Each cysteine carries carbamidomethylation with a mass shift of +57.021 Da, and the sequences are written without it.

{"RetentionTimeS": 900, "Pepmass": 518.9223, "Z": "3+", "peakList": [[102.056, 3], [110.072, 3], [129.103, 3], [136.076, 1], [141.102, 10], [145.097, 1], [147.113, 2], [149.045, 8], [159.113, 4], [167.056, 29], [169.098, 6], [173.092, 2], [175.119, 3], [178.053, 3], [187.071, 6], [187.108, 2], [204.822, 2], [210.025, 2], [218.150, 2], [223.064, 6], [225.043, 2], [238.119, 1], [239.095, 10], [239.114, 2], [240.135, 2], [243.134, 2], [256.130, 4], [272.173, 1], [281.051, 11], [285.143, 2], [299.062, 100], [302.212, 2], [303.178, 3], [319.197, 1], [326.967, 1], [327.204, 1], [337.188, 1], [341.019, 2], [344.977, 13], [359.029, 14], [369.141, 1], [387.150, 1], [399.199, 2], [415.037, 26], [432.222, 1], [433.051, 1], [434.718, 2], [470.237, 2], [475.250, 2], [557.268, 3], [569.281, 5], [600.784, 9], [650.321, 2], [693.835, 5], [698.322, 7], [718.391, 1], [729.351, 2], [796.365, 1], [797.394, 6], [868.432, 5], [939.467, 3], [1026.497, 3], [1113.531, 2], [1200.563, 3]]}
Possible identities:
* PASVSSSAAVEHEQR | confident
Molecular formula: C63H103N21O25; Calculated mass: 1553.7434 Da; Precursor mass error: +1.1 ppm; Backbone bonds with an ion: 14 of 14
Fragment matches:
* 175.12 = y1
* 303.18 = y2
* 432.22 = y3
* 569.28 = y4
* 285.14 = y4^2
* 698.32 = y5
* 797.39 = y6
* 399.20 = y6^2
* 868.43 = y7
* 434.72 = y7^2
* 939.47 = y8
* 470.24 = y8^2
* 1026.50 = y9
* 1113.53 = y10
* 557.27 = y10^2
* 1200.56 = y11
* 600.78 = y11^2
* 650.32 = y12^2
* 693.84 = y13^2
* 729.35 = y14^2
* 169.10 = b2
* 256.13 = b3
* 238.12 = b3-18
* 337.19 = b4-18
* 141.10 = a2
* 102.06 = E immonium
* 110.07 = H immonium

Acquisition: Organism of origin: Homo sapiens. Experimental condition: strain: NB4; material: cells; extract: neutravidin pulldown of biotinylated proteins; method: BioID, label-free DDA, Q Exactive HF-X. The digestion used trypsin. Fragment ions were generated by HCD.